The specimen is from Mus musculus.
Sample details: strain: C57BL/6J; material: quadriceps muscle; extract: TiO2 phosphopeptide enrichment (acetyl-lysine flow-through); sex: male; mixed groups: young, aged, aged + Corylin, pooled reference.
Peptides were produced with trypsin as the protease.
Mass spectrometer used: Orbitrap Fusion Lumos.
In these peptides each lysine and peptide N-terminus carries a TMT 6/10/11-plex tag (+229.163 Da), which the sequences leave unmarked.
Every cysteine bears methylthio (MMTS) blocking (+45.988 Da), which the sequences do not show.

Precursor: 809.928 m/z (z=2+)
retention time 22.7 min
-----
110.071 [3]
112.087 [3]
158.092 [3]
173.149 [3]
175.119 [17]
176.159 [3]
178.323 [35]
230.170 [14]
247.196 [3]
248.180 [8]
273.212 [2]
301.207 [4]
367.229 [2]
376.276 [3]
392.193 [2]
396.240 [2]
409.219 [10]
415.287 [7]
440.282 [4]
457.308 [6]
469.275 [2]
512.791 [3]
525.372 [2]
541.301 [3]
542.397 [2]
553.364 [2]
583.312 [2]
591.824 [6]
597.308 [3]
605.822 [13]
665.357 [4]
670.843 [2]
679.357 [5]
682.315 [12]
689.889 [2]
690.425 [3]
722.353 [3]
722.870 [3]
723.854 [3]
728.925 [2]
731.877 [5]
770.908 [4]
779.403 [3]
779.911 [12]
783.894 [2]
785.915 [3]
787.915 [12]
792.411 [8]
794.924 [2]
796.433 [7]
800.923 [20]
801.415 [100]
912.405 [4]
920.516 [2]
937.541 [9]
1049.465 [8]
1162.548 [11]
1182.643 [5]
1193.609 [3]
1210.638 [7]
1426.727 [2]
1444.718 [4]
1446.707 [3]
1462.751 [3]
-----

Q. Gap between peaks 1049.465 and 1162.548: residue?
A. The difference is 113.083, which corresponds to leucine or isoleucine (L/I), residue mass 113.084.

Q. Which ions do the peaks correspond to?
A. 801.415 -> prec-NH3++ | 800.923 -> prec-H2O++ | 175.119 -> y_1+ | 230.170 -> cleaved tag | 605.822 -> b_9++ | 682.315 -> y_6+ | 1162.548 -> y_10+ | 409.219 -> y_3+ | 937.541 -> b_6+ | 1049.465 -> y_9+ | 1210.638 -> b_9+ | 457.308 -> b_2+ | 679.357 -> b_10++ | 1182.643 -> a_9+ | 912.405 -> y_8+ | 301.207 -> b_1+ | 440.282 -> b_2-NH3+ | 597.308 -> b_9-NH3++ | 722.870 -> b_11++ | 110.071 -> H immonium | 1193.609 -> b_9-NH3+ | 512.791 -> b_7++ | 541.301 -> b_8++ | 690.425 -> b_4-NH3+ | 158.092 -> y_1-NH3+ | 112.087 -> R-NH3 immonium | 670.843 -> b_10-NH3++ | 392.193 -> y_3-NH3+ | 1426.727 -> b_11-H2O+ | 469.275 -> b_6++ | 542.397 -> a_3+ | 553.364 -> b_3-NH3+ | 920.516 -> b_6-NH3+ | 273.212 -> a_1+

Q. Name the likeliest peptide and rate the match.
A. ARLHTESGEFSR (confidence 99%)

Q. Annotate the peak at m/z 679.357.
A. The ion b_10++ gives the peak at m/z 679.357; it corresponds to the first 10 residues (ARLHTESGEF), charge 2+.

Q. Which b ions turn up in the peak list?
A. b1, b2, b6, b7, b8, b9, b10 and b11.

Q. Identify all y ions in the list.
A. y1, y3, y6, y8, y9 and y10.